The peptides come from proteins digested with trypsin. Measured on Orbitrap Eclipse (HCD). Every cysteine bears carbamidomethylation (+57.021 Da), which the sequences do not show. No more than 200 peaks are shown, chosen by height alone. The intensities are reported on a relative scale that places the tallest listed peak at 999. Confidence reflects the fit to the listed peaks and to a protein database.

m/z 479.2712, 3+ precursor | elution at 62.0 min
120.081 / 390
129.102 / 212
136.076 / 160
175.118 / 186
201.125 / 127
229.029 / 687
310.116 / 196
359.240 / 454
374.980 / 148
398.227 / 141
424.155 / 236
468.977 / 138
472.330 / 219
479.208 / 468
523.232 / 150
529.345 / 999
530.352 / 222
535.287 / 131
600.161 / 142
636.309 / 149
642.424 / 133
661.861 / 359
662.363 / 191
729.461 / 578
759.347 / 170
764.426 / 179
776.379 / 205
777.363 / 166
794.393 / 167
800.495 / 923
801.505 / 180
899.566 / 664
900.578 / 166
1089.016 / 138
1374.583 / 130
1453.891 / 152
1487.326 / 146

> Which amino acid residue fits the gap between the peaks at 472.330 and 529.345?
The distance between the peaks is 57.015, which fits the residue mass of glycine (G), 57.021.

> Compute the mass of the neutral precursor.
Using (m/z − 1.00728) × 3, the mass is 1434.792 Da.

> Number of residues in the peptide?
A total of 14 residues.

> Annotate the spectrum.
{"175.118": "y1", "310.116": "DGH internal", "359.240": "y3", "424.155": "NDGH internal", "472.330": "y4", "529.345": "y5", "530.352": "y5 13C", "636.309": "b6", "642.424": "y6", "661.861": "y13++", "662.363": "y13++ 13C", "729.461": "y7", "776.379": "b8-H2O", "777.363": "b8-NH3", "800.495": "y8", "801.505": "y8 13C", "899.566": "y9"}

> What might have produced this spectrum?
LNDGHVASLGLLAR [0.99]

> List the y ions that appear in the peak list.
y1, y3, y4, y5, y6, y7, y8, y9 and y13.

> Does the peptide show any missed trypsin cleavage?
Zero.